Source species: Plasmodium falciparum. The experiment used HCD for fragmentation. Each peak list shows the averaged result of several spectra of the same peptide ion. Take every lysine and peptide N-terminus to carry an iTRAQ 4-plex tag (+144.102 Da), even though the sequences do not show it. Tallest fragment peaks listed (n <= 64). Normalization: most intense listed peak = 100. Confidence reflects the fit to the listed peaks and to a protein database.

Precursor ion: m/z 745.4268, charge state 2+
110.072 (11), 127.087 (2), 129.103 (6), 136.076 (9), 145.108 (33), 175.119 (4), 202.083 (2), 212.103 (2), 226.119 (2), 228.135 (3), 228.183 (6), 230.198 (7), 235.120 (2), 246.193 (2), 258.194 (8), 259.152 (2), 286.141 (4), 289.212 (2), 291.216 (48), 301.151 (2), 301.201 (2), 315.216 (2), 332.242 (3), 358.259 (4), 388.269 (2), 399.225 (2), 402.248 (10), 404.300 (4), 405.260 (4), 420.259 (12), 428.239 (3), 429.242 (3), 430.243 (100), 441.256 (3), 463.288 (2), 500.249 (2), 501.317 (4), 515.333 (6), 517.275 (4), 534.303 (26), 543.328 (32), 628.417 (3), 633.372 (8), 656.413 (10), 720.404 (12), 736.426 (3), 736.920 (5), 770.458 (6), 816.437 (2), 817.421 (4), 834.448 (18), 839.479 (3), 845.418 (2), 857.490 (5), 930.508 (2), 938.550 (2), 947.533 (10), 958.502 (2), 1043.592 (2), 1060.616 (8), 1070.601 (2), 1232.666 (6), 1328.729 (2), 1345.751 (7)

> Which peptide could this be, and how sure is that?
1) LGDIINSVNEK (confident)

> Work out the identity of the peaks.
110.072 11 ?
127.087 2 ?
129.103 6 ?
136.076 9 ?
145.108 33 tag ion
175.119 4 ?
202.083 2 int. NS
212.103 2 ?
226.119 2 ?
228.135 3 int. IN
228.183 6 ?
230.198 7 a1
235.120 2 ?
246.193 2 ?
258.194 8 b1
259.152 2 ?
286.141 4 int. GDI
289.212 2 ?
291.216 48 y1
301.151 2 int. NSV
301.201 2 ?
315.216 2 b2
332.242 3 ?
358.259 4 ?
388.269 2 ?
399.225 2 int. GDII
402.248 10 a3
404.300 4 ?
405.260 4 ?
420.259 12 y2
428.239 3 ?
429.242 3 ?
430.243 100 b3
441.256 3 ?
463.288 2 ?
500.249 2 ?
501.317 4 ?
515.333 6 a4
517.275 4 y3-17
534.303 26 y3
543.328 32 b4
628.417 3 a5
633.372 8 y4
656.413 10 b5
720.404 12 y5
736.426 3 precursor-18^2+
736.920 5 precursor-17^2+
770.458 6 b6
816.437 2 y6-18
817.421 4 y6-17
834.448 18 y6
839.479 3 b7-18
845.418 2 ?
857.490 5 b7
930.508 2 y7-17
938.550 2 b8-18
947.533 10 y7
958.502 2 ?
1043.592 2 y8-17
1060.616 8 y8
1070.601 2 b9
1232.666 6 y10
1328.729 2 ?
1345.751 7 ?

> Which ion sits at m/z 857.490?
Peak m/z 857.490 -> b7: the first 7 residues (LGDIINS), charge 1+.

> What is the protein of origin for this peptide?
Falstatin (ICP, Q8I333), residues 258 to 268.

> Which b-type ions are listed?
b1, b2, b3, b4, b5, b6, b7 and b9.

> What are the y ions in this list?
y1, y2, y3, y4, y5, y6, y7, y8 and y10.